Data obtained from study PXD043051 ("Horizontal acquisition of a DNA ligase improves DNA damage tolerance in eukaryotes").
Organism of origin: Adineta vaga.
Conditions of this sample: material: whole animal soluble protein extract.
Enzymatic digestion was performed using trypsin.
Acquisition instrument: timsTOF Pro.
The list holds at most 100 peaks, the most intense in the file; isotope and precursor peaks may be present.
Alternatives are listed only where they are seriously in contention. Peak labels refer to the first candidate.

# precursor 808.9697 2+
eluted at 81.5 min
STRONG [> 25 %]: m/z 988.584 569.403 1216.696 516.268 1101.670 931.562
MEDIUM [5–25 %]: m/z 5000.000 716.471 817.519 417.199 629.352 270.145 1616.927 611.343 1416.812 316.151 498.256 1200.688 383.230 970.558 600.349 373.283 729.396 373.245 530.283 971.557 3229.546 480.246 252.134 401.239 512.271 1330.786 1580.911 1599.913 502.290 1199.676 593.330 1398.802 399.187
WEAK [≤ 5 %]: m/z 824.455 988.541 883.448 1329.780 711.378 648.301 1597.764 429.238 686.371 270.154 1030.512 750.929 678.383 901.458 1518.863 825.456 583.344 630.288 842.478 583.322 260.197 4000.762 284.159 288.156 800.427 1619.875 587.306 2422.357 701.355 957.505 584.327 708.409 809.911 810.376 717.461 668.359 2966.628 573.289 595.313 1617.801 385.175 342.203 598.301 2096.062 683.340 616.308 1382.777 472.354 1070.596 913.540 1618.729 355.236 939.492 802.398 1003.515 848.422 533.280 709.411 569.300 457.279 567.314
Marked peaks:
260.197  y2
270.145  b3-H2O
288.156  b3
316.151  int SID
342.203  int IDI
373.245  a4
373.283  y3
383.230  b4-H2O
401.239  b4
417.199  int TSID
429.238  int SIDI
457.279  y8-H2O 2+
472.354  y4
498.256  b5-H2O
516.268  b5
569.403  y5
611.343  b6-H2O
629.352  b6
668.359  b7-H2O
686.371  b7
716.471  y6
817.519  y7
883.448  b9-H2O
901.458  b9
931.562  y8
988.584  y9
1101.670  y10
1199.676  y11-NH3
1216.696  y11
1329.780  y12
1330.786  y12 iso1
1398.802  y13-H2O
1416.812  y13
1616.927  p
Candidates:
  VTSIDIGNTFPVILK: almost certain
PTMs: none | Formula: C75H125N17O22 | Matched intensity: 65% | Bonds covered: 12 of 14 | Observed mass: 1615.925 Da